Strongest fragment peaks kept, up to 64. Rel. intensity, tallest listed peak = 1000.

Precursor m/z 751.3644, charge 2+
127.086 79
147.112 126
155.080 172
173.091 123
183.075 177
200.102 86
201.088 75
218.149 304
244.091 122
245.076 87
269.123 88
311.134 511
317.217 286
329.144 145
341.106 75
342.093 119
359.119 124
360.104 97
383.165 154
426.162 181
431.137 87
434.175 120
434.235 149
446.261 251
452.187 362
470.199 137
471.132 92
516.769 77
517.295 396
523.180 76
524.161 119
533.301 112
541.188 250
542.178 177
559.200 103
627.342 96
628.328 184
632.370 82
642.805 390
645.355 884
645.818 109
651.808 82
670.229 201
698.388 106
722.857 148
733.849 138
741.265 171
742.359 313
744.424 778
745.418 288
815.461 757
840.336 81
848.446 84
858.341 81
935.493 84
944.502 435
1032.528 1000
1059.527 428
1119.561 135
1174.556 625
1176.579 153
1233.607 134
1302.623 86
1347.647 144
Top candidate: GPGGGGSPSSEVVSATR
Match confidence: very high, 99%
Next best: -
Elemental formula: C60H100N20O25
Calculated monoisotopic mass: 1500.7168 Da
Mass error: -1.7 ppm
Intensity explained: 26%
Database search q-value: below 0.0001
From protein: NlpC/P60 family protein (WMQ36_29835, A0ABV1DFN8)
Protein positions: 365-381
Protein's organism: Enterocloster hominis
Annotated peaks: y4 (434.235); y5 (533.301); y6 (632.370); y8 (848.446); y10 (1032.528); y10²⁺ (516.769); y11 (1119.561); y12 (1176.579); y13 (1233.607); y14²⁺ (645.818); y15 (1347.647); y16²⁺ (722.857); b2 (155.080); b4 (269.123); b6 (383.165); b7 (470.199); b7-H2O (452.187); a2 (127.086); parent-H2O²⁺ (742.359)
Looks chimeric with: EAQDDEAVQAEVAK (2+, m/z 751.85): y1 (147.112); b2 (201.088); y2 (218.149); y3 (317.217); b3 (329.144); y4 (446.261); y5 (517.295); b5 (559.200); y6 (645.355); y7 (744.424); y8 (815.461); b8 (858.341); y9 (944.502); y10 (1059.527); y11 (1174.556); y12 (1302.623)

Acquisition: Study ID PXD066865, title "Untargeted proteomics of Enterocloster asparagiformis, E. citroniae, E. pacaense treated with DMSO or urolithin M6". The enzyme used for digestion was trypsin. Data acquired on Orbitrap Fusion.